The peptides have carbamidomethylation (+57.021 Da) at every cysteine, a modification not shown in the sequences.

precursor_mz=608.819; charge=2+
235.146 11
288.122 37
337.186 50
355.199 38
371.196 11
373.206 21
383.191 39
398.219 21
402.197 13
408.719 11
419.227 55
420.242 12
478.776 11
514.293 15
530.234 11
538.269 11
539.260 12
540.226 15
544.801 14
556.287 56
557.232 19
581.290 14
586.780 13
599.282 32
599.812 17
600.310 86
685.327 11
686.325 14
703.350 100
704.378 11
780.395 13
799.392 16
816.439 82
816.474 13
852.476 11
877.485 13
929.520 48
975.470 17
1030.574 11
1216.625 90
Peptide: EGTILFHSNAK, confident, 99%
Formula: C54H85N15O17
Explained intensity: 59%
Backbone bonds with an ion: 6 of 10
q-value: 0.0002
Measured neutral mass: 1215.623 Da
Assigned peaks: 288.122 -> b(3), 383.191 -> b(4)-H2O, 398.219 -> int. LFH, 402.197 -> y(4)-NH3, 408.719 -> y(7)(2+), 419.227 -> y(4), 514.293 -> b(5), 538.269 -> y(5)-H2O, 539.260 -> y(5)-NH3, 556.287 -> y(5), 599.812 -> precursor-H2O(2+), 600.310 -> precursor-NH3(2+), 686.325 -> y(6)-NH3, 703.350 -> y(6), 780.395 -> b(7)-H2O, 816.439 -> y(7), 929.520 -> y(8), 1030.574 -> y(9)

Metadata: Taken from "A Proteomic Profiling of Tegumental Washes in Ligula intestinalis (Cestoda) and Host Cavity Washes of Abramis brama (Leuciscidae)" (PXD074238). The sample: extract: PBS wash with protease inhibitors. The protein sample was treated with trypsin for digestion. Analysis was carried out on timsTOF Pro.